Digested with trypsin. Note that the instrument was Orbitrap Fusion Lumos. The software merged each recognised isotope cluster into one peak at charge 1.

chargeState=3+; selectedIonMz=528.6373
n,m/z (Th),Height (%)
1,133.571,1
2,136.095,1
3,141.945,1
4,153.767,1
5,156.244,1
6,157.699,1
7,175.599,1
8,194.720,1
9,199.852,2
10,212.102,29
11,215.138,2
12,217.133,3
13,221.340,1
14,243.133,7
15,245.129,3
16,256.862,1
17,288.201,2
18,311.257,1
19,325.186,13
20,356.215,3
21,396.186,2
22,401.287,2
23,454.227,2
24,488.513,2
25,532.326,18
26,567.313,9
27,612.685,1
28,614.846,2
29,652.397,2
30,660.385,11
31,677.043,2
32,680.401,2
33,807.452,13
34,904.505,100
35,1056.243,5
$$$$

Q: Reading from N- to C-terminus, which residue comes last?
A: The residue is arginine (R).

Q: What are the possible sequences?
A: ELIPNIPFQMLLR
Probability: 99%

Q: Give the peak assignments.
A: 212.102 internal-PN | 215.138 a2 | 217.133 internal-PF-CO | 243.133 b2 | 245.129 internal-PF | 288.201 y2 | 325.186 internal-IPN | 356.215 b3 | 401.287 y3 | 532.326 y4 | 567.313 b5 | 614.846 y10^2+ | 652.397 a6 | 660.385 y5 | 680.401 b6 | 807.452 y6 | 904.505 y7